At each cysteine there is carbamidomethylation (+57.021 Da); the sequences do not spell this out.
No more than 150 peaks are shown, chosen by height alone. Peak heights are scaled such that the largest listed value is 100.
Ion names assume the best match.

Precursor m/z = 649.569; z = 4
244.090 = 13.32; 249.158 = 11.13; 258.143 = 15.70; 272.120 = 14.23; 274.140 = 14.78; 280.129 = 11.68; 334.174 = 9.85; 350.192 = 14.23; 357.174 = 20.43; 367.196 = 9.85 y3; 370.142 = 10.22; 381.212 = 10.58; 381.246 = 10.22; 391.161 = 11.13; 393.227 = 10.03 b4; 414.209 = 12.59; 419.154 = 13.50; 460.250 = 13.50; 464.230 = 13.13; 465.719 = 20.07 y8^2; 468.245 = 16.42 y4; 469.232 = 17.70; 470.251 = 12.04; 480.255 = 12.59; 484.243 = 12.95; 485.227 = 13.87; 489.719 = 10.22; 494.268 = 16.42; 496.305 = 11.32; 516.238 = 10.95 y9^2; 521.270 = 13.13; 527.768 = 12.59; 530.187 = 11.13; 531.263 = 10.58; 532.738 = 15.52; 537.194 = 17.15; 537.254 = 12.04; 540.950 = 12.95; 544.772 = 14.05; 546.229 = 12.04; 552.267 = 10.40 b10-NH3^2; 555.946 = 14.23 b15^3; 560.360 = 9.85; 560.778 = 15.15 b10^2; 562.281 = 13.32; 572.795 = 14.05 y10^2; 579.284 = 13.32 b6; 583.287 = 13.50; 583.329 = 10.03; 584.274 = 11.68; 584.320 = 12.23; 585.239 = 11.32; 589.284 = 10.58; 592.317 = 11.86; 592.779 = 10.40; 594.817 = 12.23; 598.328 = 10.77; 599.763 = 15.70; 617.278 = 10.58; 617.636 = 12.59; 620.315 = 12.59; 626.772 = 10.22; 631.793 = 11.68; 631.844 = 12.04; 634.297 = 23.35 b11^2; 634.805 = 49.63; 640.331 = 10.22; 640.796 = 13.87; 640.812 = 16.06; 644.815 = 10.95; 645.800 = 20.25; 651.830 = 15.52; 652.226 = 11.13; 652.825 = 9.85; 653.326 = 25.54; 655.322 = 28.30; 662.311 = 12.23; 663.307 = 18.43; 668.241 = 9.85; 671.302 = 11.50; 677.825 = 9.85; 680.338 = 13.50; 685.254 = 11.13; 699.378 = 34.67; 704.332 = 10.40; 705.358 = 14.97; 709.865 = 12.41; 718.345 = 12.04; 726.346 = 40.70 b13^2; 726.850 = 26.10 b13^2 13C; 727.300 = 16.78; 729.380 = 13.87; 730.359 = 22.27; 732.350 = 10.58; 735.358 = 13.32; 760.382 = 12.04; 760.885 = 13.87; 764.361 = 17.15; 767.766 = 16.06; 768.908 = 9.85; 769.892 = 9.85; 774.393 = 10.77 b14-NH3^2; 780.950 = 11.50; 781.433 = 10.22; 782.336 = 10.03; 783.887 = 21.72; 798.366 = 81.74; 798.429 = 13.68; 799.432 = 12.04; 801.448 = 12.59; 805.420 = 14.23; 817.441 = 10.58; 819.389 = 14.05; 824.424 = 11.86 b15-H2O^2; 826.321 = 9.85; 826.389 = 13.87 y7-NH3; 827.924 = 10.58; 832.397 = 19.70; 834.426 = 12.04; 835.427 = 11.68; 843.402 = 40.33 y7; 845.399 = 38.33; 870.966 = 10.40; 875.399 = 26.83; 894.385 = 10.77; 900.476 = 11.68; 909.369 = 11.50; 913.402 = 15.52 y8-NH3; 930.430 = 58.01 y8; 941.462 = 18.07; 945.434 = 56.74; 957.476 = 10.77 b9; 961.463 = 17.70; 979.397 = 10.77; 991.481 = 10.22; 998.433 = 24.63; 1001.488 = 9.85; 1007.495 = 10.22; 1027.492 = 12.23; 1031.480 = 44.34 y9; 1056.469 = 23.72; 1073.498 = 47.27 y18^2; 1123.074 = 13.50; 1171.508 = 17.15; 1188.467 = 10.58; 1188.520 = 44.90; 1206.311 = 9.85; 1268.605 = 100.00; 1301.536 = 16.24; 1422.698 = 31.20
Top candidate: AAHIGESYKYFPSITSNNFTYGK - probable, 90%
Modifications: none; Calculated monoisotopic mass: 2594.2442 Da; Share of listed intensity explained: 19%; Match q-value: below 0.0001; Order taken from the database: A1-I4, S7-K9, P12-S13, N17-F19, Y21-K23

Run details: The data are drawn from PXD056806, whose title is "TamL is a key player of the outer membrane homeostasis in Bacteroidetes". The biological material was derived from Flavobacterium johnsoniae. The proteins were cleaved with trypsin. The instrument was timsTOF Pro.